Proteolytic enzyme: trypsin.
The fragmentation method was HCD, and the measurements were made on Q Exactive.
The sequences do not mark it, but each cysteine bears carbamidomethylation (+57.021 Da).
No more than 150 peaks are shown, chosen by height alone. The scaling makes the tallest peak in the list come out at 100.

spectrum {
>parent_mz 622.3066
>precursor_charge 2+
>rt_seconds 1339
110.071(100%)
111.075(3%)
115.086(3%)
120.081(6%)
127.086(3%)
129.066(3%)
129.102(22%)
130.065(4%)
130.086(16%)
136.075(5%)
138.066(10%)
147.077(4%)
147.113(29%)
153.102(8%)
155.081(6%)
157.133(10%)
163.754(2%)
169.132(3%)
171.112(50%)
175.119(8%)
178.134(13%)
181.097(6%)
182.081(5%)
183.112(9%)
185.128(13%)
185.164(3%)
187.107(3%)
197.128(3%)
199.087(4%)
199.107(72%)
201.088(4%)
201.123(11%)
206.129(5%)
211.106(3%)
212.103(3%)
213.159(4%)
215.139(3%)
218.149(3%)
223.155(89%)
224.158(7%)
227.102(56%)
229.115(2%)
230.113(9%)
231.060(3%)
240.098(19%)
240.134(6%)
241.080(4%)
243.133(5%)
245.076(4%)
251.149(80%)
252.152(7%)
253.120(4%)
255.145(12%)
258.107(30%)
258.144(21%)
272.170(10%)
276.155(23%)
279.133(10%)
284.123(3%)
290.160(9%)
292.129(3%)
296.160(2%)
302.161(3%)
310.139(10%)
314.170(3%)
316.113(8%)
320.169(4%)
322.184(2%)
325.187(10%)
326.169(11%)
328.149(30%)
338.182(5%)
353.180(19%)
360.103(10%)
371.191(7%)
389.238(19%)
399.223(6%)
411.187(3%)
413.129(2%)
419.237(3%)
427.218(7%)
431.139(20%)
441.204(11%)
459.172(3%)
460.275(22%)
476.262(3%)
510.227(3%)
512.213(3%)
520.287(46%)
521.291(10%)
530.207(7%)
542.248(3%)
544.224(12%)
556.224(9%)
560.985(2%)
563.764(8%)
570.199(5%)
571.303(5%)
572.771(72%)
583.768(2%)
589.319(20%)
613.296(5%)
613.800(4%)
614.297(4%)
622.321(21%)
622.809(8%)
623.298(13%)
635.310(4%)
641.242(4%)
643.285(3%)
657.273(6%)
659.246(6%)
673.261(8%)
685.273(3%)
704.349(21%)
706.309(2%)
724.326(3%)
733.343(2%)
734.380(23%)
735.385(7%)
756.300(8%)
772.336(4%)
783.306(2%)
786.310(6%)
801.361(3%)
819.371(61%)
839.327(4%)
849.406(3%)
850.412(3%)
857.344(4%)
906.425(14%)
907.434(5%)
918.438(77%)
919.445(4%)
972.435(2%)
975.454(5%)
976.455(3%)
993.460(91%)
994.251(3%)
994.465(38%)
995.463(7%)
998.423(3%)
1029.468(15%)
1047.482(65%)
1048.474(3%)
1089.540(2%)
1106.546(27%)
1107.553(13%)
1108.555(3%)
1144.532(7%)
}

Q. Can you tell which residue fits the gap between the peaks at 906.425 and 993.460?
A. A residue mass of 87.032, that of serine (S), matches the observed gap of 87.035.

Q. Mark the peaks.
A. 175.119 y1 +R, 272.170 y2 +P, 419.237 y3 +F, 520.287 y4 +T, 635.310 y5 +D, 734.380 y6 +V, 849.406 y7 +D, 906.425 y8 +G, 993.460 y9 +S, 1106.546 y10 +L, 251.149 b2 +HL, 338.182 b3 +S, 510.227 b5 +GD, 724.326 b7 +VD, 972.435 b9 +TF, 255.145 y2-NH3, 975.454 y9-H2O, 320.169 b3-H2O, 706.309 b7-H2O, 223.155 a2, 613.296 parent-H2O++, 240.134 internal LSG-H2O, 258.144 internal LSG, 110.071 imm. H, 120.081 imm. F, 111.075 imm. H M+1, 224.158 a2 M+1, 252.152 b2 M+1, 521.291 y4 M+1, 613.800 parent-H2O++ M+1, 614.297 parent-H2O++ M+2, 735.385 y6 M+1, 850.412 y7 M+1, 907.434 y8 M+1, 976.455 y9-H2O M+1, 994.465 y9 M+1, 995.463 y9 M+2, 1107.553 y10 M+1, 1108.555 y10 M+2

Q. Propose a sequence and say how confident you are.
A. HLSGDVDTFPR
Match probability: 99%

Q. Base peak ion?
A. Peak at m/z 110.071, assigned imm. H: the immonium ion of histidine.

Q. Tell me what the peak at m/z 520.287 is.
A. m/z: 520.287 | Ion: y4 | Description: the last 4 residues (TFPR), charge 1+